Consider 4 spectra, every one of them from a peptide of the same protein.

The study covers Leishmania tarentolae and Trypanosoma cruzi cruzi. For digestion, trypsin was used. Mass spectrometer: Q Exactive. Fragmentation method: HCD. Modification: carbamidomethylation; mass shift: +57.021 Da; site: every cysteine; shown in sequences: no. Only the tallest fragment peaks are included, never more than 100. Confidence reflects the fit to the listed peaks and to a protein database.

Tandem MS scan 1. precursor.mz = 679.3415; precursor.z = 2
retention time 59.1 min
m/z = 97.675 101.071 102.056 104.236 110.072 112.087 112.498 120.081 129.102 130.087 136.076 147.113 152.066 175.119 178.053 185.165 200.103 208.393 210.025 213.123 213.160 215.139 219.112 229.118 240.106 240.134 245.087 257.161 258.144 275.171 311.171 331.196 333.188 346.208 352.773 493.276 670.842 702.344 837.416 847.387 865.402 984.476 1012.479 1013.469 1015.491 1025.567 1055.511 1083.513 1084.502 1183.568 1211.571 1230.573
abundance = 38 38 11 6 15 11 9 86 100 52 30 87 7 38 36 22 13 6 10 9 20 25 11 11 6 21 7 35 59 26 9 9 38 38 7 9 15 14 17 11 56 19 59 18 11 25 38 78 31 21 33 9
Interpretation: ELDRSTYFAQK
How sure: 99%
Annotation: immonium Q (101.071), a1 (102.056), immonium R-NH3 (112.087), immonium F (120.081), y1-H2O (129.102), y1-NH3 (130.087), immonium Y (136.076), y1 (147.113), int. AQ (200.103), a2 (215.139), int. FA (219.112), int. LD (229.118), y2-H2O (257.161), y2-NH3 (258.144), y2 (275.171), y3 (346.208), y4 (493.276), b6 (702.344), a7 (837.416), b7-H2O (847.387), b7 (865.402), a8 (984.476), b8 (1012.479), a9 (1055.511), b9 (1083.513), a10 (1183.568), b10 (1211.571)

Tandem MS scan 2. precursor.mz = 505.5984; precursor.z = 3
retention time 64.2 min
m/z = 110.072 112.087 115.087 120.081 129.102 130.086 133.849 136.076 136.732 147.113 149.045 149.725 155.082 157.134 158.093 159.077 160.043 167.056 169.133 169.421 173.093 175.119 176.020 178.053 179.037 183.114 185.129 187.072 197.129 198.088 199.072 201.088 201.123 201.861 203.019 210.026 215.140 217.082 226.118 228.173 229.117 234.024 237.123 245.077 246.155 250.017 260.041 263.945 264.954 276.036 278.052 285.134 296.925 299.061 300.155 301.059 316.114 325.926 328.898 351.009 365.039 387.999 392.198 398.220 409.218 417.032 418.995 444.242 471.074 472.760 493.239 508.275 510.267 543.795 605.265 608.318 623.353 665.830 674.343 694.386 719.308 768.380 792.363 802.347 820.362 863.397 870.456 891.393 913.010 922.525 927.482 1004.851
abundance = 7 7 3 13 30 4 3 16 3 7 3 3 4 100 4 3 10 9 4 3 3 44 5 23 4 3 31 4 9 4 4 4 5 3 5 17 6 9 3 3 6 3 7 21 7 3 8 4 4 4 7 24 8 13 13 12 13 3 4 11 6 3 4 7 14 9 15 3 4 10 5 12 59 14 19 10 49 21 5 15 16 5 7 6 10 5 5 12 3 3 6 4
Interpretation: ALDEAAGPVCSIRR
How sure: 99%
Annotation: immonium R-NH3 (112.087), a2 (157.134), y1-NH3 (158.093), y1 (175.119), b2 (185.129), int. AGP (226.118), b3 (300.155), int. DEA (316.114), y7++ (444.242), y8++ (472.760), y9++ (508.275), y10++ (543.795), y11++ (608.318), y12++ (665.830), y5-NH3 (674.343), y7-NH3 (870.456), y8-NH3 (927.482)
Another precursor seems to contribute: FRDADNTAITYAR (3+, m/z 505.25): y2 (246.155), y3 (409.218), y4 (510.267), b5 (605.265), y5 (623.353), y6 (694.386), b6 (719.308), b7 (820.362), b8 (891.393)

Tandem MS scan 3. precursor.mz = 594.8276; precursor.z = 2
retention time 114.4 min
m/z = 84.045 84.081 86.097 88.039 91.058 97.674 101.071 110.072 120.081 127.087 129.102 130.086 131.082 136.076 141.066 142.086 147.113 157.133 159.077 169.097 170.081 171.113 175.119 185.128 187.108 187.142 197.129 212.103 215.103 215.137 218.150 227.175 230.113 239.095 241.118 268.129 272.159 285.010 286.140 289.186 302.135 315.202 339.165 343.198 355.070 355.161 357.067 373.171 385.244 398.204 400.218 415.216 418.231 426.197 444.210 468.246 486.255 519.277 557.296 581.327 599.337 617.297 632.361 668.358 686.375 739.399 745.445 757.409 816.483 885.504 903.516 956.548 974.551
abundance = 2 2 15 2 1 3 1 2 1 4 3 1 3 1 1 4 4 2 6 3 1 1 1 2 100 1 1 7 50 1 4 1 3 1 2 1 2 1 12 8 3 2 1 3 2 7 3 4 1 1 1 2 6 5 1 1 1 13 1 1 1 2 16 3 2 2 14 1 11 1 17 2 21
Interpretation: DVASALLTEAAK
How sure: 99%
Annotation: immonium E-H2O (84.045), immonium K-NH3 (84.081), immonium L/I (86.097), a1 (88.039), y1-H2O (129.102), y1-NH3 (130.086), int. AS-CO (131.082), int. AS-H2O (141.066), y1 (147.113), int. AL-CO (157.133), int. AS (159.077), int. VA (171.113), int. AL (185.128), a2 (187.108), int. LT-CO (187.142), int. LT-H2O (197.129), int. ASA-H2O (212.103), b2 (215.103), int. LT (215.137), y2 (218.150), int. LL (227.175), int. ASA (230.113), b3-H2O (268.129), y3-NH3 (272.159), b3 (286.140), y3 (289.186), int. TEA (302.135), int. ASAL (343.198), b4-H2O (355.161), b4 (373.171), int. SALL (385.244), y4-H2O (400.218), int. LTEA (415.216), y4 (418.231), b5-H2O (426.197), b5 (444.210), y5 (519.277), b6 (557.296), y6 (632.361), y7 (745.445), y8 (816.483), y9-H2O (885.504), y9 (903.516), y10-H2O (956.548), y10 (974.551)

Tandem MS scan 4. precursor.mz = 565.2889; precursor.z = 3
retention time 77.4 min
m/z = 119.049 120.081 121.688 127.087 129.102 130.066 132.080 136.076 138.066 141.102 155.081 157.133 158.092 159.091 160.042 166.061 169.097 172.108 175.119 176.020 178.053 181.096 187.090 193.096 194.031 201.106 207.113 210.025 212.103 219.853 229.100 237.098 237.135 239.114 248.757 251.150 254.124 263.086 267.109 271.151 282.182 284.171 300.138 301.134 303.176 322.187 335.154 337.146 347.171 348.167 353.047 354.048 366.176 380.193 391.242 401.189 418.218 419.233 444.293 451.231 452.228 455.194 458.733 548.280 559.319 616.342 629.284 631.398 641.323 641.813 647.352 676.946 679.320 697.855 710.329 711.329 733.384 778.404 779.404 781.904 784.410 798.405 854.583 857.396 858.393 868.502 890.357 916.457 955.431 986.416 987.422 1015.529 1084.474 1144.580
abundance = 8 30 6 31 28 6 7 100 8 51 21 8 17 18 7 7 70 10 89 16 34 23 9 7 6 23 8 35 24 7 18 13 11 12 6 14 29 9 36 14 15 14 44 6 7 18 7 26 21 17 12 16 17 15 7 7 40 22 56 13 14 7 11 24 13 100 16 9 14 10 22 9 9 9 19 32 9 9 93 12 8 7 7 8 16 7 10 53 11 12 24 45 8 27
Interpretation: MPALHEVHYGDAVVR
How sure: 99%
Annotation: immonium Y (136.076), y1-NH3 (158.092), y1 (175.119), a2 (201.106), b2 (229.100), int. PAL (282.182), b3 (300.138), int. ALH (322.187), int. HEV-H2O (348.167), int. HEV (366.176), int. LHE (380.193), y4 (444.293), int. ALHE (451.231), y8++ (458.733), int. PALHE (548.280), y5 (559.319), y6 (616.342), y11++ (641.323), int. PALHEV (647.352), b6 (679.320), y12++ (697.855), y13++ (733.384), b7 (778.404), y7 (779.404), y14++ (781.904), y8 (916.457), y9 (1015.529), y10 (1144.580)

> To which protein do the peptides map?
Uncharacterized protein (LtaPh_0304900, A0A640KCT2, Leishmania tarentolae).